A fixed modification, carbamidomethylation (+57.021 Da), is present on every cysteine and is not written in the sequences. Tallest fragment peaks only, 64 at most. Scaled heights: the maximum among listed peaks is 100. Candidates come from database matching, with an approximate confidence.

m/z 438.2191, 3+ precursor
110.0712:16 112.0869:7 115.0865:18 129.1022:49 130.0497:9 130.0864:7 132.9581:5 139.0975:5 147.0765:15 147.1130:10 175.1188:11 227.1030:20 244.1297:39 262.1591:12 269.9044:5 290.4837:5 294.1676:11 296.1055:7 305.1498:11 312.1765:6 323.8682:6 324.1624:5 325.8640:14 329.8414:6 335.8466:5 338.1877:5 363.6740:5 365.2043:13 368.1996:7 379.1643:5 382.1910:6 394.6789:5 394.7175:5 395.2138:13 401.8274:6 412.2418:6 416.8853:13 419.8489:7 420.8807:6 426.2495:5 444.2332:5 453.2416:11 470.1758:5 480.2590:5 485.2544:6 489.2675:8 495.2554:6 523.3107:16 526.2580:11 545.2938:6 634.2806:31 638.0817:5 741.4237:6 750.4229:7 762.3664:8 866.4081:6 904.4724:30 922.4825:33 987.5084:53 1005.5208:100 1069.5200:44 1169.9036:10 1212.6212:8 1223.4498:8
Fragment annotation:
147.08 y1
244.13 y2
294.17 b2
395.21 b3
523.31 b4
262.16 b4++
922.48 b8
1069.52 b9
130.05 y1-NH3
227.10 y2-NH3
904.47 b8-H2O
1005.52 b9-CH4SO
526.26 b9-H2O++
416.89 prec-CH4SO+++
110.07 imm. H
112.09 imm. R-NH3
Match: RHTKPSQSM[Oxidation]PQ, probability 0.99
Mods: oxidation on M9 | Calculated monoisotopic mass: 1311.6354 Da | Backbone bonds with an ion: 6 of 10 | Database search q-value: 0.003 | Observed mass: 1311.635 Da | Order taken from the database: R1-H2, P5-S8

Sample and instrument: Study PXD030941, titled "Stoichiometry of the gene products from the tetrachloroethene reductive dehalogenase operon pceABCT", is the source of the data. Protease used: trypsin. Source instrument: Orbitrap Exploris 480.